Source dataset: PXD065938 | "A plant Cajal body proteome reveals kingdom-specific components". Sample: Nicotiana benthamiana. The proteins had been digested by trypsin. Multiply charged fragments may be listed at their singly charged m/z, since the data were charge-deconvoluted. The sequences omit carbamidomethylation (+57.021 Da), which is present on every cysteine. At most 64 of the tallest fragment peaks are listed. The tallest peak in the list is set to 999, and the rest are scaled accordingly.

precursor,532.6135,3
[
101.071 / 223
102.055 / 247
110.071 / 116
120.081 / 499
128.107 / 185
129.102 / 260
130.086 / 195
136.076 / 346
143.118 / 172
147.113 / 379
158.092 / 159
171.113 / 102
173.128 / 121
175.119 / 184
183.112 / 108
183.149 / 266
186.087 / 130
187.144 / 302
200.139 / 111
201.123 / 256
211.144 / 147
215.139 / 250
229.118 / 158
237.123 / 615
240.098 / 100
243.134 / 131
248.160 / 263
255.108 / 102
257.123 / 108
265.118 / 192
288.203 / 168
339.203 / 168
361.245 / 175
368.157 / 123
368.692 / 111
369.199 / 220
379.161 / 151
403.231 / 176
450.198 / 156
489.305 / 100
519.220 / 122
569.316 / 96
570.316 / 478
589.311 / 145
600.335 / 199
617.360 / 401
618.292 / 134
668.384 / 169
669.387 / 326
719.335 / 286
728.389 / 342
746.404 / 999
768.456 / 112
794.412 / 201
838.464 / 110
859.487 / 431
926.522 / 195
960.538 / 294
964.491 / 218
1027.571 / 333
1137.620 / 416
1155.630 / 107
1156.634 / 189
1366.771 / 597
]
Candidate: TYNASVTLEQQLTK
Reliability: 99%
Mass error: -1.0 ppm; Bonds covered: 11 of 13; Order not fixed by the main ion series: T1-Y2, S5-V6
Fragment ions:
mz,ion
147.113,y1
248.160,y2
361.245,y3
489.305,y4
617.360,y5
746.404,y6
859.487,y7
960.538,y8
265.118,b2
379.161,b3
450.198,b4
129.102,y1-H2O
130.086,y1-NH3
600.335,y5-NH3
728.389,y6-H2O
519.220,b5-H2O
618.292,b6-H2O
719.335,b7-H2O
237.123,a2
101.071,imm Q
102.055,imm E
136.076,imm Y